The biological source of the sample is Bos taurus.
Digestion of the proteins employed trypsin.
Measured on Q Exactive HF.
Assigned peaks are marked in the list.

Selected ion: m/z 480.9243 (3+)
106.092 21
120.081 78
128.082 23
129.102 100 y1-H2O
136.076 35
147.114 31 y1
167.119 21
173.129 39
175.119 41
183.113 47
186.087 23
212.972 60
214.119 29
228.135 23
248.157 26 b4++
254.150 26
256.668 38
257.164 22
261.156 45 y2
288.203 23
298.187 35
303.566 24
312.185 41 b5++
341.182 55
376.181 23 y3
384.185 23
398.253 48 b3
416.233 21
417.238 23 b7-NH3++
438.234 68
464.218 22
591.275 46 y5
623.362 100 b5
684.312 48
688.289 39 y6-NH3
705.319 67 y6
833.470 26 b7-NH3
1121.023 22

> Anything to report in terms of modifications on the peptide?
No reportable modification.

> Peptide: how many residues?
12 residues long.

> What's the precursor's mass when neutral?
M = (m/z − 1.00728) × 3 = 1439.751 Da.

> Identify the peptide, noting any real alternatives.
1) QRLPQLNSQDNK (confidence 99%)

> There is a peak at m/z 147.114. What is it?
m/z 147.114 is identified as y1, representing the last residue (K), charge 1+.

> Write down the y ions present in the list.
y1, y2, y3, y5 and y6.

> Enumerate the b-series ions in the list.
b3, b4 and b5.

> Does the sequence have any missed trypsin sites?
After R2; 1 in total.